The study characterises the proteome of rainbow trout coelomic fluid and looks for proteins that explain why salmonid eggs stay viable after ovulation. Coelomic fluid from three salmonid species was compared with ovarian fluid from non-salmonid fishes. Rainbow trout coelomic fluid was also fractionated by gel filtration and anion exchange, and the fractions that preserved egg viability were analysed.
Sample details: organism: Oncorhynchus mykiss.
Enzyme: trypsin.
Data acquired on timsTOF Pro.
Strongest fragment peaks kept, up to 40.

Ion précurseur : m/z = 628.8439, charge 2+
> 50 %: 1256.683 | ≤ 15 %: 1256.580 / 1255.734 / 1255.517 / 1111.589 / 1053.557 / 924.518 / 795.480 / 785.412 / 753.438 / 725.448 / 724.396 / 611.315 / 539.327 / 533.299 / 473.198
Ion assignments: parent+ at 1256.68, b_6+ at 724.40, b_5+ at 611.32, b_9+ at 1053.56, y_5+ at 533.30, b_8+ at 924.52
Possible sequences:
1. IRPEDIVTEGK [0.90]
Modifications: none
Chemical formula: C54H93N15O19
Bond coverage: 4 of 10
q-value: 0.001
Neutral mass: 1255.673 Da
Order not shown by the fragments: I1-D5, V7-T8, G10-K11